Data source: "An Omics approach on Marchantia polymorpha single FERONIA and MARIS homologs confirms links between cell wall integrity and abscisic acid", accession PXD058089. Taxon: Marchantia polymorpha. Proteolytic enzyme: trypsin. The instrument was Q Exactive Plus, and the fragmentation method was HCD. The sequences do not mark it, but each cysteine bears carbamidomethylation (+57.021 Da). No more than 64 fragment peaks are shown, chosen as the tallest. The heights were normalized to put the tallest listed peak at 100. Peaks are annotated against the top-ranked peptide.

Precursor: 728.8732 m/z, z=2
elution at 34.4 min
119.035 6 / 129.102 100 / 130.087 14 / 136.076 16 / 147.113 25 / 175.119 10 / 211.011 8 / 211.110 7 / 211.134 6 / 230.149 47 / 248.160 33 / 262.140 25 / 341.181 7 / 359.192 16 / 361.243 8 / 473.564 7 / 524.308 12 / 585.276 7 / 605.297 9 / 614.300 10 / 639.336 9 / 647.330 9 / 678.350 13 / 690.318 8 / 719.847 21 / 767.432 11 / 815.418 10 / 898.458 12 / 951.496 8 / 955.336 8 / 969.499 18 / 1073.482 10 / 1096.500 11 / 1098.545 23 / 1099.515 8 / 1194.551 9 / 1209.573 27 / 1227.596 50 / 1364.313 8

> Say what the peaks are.
y1 +K 147.113, y2 +T 248.160, y3 +I 361.243, y4 +Y 524.308, y5 +D 639.336, y6 +K 767.432, y7 +M 898.458, y8 +A 969.499, y9 +E 1098.545, y10 +E 1227.596, y10++ 614.300, y11++ +K 678.350, b2 +TK 230.149, b3 +E 359.192, b6 +EAM 690.318, b9 +KDY 1096.500, b10 +I 1209.573, b10++ 605.297, y1-H2O 129.102, y1-NH3 130.087, y8-H2O 951.496, b3-H2O 341.181, imm Y 136.076

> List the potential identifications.
TKEEAMKDYITK (confident, 99%)

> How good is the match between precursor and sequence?
That is an error of +2.7 ppm, since the calculated m/z is 728.8712.